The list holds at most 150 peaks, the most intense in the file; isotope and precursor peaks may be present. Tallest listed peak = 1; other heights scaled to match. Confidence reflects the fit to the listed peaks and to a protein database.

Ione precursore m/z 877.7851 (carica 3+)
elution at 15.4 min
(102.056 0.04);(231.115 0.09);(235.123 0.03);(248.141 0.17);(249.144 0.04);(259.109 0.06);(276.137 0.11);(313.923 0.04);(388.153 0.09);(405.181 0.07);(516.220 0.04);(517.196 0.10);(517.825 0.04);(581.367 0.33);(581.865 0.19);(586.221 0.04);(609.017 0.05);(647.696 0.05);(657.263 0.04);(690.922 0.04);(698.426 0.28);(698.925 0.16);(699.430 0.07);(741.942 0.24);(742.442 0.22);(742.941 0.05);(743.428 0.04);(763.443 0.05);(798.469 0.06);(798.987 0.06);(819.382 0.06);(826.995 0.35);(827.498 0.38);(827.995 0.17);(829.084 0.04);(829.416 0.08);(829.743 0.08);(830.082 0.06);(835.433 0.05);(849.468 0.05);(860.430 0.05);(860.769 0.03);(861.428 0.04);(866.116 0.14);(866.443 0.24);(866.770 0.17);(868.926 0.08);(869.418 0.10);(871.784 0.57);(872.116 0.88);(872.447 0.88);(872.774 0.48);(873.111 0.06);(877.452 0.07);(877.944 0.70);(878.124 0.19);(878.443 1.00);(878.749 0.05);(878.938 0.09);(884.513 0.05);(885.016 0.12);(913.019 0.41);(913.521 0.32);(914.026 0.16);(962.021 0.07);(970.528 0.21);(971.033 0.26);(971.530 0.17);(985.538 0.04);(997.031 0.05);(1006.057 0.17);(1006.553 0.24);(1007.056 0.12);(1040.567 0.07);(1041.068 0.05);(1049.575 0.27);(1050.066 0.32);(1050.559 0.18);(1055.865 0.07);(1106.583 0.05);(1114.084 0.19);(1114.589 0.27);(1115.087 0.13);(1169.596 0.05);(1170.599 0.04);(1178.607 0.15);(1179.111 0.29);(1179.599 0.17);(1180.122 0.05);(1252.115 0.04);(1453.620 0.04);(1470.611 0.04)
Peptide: QFEESADGDGLSPHPGAARPVLRPK (secure, 99%)
Modifications: none | Chemical formula: C114H179N35O37 | Monoisotopic mass: 2630.3201 Da | Error: +5.1 ppm | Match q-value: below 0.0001 | From protein: ATP-dependent helicase/nuclease subunit A (addA, A0A8S0XXK1) | Measured neutral mass: 2630.333 Da | Residues the ladder does not order: P13-H14, P15-K25
Fragment annotation: 581.367 (y11^2), 698.426 (y13^2), 741.942 (y14^2), 798.469 (y15^2), 826.995 (y16^2), 884.513 (y17^2), 913.019 (y18^2), 970.528 (y19^2), 1006.057 (y20^2), 1049.575 (y21^2), 1114.084 (y22^2), 1178.607 (y23^2), 1252.115 (y24^2), 276.137 (b2), 405.181 (b3), 1470.611 (b14), 962.021 (y19-17^2), 997.031 (y20-18^2), 1040.567 (y21-18^2), 1169.596 (y23-18^2), 259.109 (b2-17), 388.153 (b3-17), 516.220 (b4-18), 517.196 (b4-17), 1453.620 (b14-17), 248.141 (a2), 871.784 (prec-18^3), 102.056 (imm. E), 249.144 (a2 M+1), 581.865 (y11^2 M+1), 698.925 (y13^2 M+1), 699.430 (y13^2 M+2), 742.442 (y14^2 M+1), 742.941 (y14^2 M+2), 827.498 (y16^2 M+1), 827.995 (y16^2 M+2), 872.116 (prec-18^3 M+1), 872.447 (prec-18^3 M+2), 872.774 (prec-18^3 M+3), 913.521 (y18^2 M+1), 914.026 (y18^2 M+2), 971.033 (y19^2 M+1), 971.530 (y19^2 M+2), 1006.553 (y20^2 M+1), 1007.056 (y20^2 M+2), 1041.068 (y21-18^2 M+1), 1114.589 (y22^2 M+1), 1115.087 (y22^2 M+2), 1179.111 (y23^2 M+1)

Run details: Source species: Acididesulfobacillus acetoxydans. enzyme=trypsin. The fragmentation method was HCD, and the measurements were made on Orbitrap Exploris 480.